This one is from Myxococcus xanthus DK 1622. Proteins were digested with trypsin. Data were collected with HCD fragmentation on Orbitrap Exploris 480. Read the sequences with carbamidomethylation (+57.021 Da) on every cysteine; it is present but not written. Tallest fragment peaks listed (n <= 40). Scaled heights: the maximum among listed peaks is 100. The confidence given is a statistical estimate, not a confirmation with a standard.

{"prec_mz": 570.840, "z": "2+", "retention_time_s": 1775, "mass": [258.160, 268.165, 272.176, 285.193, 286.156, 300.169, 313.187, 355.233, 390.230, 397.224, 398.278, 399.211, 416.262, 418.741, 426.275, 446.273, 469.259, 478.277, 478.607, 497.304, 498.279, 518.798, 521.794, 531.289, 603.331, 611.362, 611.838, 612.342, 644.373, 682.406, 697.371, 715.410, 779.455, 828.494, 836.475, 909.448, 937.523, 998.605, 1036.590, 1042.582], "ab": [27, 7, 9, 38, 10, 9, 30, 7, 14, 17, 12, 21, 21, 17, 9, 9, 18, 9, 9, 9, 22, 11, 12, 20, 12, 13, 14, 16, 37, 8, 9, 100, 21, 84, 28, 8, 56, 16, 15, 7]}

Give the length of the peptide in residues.
The peptide has 12 residues.

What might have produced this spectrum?
#1 AAGLLALDAAVR	firm, 99%

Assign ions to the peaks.
a4: 285.193
b4: 313.187
int(AGLL): 355.233
a5: 398.278
y4: 416.262
b5: 426.275
b6: 497.304
y5: 531.289
y6: 644.373
y7: 715.410
y8: 828.494
y10: 998.605
Likely co-fragmented peptide: GGYPIWVTGPALVHSR [z=3] - y3 399.211, y4 498.279, y5 611.362, y7 779.455, y8 836.475, y9 937.523, y10 1036.590